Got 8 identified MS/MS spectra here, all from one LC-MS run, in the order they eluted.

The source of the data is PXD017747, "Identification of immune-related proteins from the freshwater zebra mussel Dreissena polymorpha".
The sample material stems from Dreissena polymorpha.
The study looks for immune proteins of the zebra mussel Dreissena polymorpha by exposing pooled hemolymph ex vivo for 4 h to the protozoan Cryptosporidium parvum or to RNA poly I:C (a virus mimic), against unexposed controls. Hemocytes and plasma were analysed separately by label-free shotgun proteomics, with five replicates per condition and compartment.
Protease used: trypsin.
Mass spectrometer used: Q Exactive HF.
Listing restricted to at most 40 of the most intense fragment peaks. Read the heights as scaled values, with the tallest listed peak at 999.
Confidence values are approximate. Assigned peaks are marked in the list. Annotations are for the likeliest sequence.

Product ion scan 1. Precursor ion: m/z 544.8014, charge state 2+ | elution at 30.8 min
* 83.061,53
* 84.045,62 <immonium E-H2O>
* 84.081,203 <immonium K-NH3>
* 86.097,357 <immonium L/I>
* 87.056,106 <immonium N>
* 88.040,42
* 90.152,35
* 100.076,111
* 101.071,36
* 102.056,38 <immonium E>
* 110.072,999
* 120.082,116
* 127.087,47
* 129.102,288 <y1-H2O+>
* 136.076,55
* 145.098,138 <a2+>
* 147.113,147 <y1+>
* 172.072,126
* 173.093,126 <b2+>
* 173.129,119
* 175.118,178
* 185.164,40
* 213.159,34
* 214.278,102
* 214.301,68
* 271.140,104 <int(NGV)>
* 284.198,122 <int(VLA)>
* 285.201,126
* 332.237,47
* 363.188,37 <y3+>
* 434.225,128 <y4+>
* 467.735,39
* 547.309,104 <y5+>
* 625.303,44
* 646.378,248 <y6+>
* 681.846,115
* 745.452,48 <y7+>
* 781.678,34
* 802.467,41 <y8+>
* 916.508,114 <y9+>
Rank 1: ATNGVVLASEK, 99%
Modifications: none

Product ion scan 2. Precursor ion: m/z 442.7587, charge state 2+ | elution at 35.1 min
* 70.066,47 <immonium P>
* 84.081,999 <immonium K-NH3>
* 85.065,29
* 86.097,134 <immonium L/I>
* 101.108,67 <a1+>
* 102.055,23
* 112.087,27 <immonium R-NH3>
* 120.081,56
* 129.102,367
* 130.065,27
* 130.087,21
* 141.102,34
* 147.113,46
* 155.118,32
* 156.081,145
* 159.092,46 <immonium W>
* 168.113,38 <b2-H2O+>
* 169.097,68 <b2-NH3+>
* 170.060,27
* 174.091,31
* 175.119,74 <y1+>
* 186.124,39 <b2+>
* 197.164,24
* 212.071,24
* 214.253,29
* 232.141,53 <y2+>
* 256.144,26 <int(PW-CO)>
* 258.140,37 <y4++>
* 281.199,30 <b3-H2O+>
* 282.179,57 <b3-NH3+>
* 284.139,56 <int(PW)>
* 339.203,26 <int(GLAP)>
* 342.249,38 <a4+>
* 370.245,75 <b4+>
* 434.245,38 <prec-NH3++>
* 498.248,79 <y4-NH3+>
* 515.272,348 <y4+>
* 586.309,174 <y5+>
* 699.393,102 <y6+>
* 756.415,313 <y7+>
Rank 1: KGLAPWGR, 99%
Modifications: none

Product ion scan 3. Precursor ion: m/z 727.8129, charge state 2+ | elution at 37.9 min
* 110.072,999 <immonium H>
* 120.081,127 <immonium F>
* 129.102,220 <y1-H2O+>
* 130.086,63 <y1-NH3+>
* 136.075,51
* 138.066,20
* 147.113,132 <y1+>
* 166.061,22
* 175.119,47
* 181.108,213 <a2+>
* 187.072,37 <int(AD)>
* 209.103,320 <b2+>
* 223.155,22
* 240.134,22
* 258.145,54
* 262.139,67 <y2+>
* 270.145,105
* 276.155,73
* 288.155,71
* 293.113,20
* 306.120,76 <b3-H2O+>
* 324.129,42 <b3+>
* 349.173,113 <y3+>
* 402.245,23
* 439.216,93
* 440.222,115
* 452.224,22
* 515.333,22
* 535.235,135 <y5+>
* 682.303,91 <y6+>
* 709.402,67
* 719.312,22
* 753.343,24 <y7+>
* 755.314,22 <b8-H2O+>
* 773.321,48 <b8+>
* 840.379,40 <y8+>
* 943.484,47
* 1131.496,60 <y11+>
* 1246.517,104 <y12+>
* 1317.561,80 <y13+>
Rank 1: HADGSFSAFGESDK, 99%
Modifications: none

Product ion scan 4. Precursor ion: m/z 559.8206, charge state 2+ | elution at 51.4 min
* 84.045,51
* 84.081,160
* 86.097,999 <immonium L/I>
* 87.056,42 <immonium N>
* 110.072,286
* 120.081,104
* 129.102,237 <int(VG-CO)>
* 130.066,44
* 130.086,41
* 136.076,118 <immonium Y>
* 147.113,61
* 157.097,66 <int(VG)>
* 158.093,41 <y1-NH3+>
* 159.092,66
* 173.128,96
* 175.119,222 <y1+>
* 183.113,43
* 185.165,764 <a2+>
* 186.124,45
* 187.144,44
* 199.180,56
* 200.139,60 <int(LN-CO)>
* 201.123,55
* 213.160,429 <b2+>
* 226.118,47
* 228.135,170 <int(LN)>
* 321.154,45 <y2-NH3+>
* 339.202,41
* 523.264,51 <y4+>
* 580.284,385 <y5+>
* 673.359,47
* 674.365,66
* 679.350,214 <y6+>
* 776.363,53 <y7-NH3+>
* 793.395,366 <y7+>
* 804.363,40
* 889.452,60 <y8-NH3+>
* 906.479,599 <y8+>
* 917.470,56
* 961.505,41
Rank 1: VILNVGNAYR, 99%
Modifications: none

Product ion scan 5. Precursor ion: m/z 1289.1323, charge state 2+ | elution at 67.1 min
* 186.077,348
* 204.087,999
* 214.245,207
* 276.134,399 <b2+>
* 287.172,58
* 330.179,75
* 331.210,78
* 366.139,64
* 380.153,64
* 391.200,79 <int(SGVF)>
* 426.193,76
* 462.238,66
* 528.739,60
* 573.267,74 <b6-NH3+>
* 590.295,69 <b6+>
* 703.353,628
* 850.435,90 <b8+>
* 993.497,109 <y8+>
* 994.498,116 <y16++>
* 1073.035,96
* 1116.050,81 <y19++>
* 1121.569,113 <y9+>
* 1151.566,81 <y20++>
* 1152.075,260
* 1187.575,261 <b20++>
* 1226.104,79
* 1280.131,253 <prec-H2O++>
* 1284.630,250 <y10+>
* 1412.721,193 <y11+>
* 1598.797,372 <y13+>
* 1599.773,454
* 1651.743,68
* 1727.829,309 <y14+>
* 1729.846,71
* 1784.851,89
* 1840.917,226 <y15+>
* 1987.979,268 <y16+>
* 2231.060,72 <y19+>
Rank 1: FQASGVFLEGEKYQFLREEDGK, 99%
Modifications: none

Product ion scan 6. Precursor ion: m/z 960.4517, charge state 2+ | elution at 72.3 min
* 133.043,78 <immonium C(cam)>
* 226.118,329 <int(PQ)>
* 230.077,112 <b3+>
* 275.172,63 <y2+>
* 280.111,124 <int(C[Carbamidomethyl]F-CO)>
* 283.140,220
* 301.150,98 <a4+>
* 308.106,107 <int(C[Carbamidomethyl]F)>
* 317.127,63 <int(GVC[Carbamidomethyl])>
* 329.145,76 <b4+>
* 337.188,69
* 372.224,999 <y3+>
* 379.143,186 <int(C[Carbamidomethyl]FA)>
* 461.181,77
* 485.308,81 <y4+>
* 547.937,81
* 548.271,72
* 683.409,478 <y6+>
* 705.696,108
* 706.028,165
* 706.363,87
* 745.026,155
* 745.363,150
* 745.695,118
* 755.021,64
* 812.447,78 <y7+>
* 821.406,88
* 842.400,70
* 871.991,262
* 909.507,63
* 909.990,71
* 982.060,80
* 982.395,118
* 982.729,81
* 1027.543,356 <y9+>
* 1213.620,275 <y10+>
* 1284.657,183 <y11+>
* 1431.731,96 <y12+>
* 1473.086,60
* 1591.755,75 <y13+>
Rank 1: GDGVC[Carbamidomethyl]FAWSQEPTLPQK, 99%
Modifications: carbamidomethylation on C5

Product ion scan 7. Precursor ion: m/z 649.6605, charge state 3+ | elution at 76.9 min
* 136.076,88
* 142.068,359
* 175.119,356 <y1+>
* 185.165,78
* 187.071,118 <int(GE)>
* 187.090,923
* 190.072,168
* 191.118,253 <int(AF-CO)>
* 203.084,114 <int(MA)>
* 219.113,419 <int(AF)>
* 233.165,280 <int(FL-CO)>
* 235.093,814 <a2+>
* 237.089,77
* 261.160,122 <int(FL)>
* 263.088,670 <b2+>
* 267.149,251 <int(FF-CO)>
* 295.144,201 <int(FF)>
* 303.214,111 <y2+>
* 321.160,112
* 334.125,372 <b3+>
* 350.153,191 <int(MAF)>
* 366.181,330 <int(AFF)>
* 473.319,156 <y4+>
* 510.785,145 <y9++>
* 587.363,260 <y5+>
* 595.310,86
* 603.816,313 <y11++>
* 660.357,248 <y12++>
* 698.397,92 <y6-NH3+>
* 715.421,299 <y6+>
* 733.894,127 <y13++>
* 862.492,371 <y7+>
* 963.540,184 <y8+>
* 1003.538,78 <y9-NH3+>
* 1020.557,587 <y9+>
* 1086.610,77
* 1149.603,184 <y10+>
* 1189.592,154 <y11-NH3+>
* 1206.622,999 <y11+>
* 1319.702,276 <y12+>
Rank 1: MMAFFLGEGTFQNGLKR, 99%
Modifications: none

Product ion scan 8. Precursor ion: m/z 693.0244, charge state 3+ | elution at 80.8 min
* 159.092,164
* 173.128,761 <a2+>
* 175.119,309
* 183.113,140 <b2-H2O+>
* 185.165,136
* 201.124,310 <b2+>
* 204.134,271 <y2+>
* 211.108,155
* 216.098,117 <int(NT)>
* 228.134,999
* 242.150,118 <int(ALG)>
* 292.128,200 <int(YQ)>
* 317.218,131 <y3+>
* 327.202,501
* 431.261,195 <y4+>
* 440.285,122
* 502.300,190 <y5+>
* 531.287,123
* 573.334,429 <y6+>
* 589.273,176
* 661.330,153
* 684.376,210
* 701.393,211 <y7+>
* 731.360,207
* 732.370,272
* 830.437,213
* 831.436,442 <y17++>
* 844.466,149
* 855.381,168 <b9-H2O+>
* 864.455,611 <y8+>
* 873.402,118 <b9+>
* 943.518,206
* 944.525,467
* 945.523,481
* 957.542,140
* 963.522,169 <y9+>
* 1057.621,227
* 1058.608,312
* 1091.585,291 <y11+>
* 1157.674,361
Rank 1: SINTDEAAALGAVYQAANLGK, 99%
Modifications: none
Likely also present: LNVILVAEGAIDR [z=2] - y1+ 175.119, b2+ 228.134, b3+ 327.202, b4+ 440.285, y5+ 531.287, y8+ 830.437, y9+ 943.518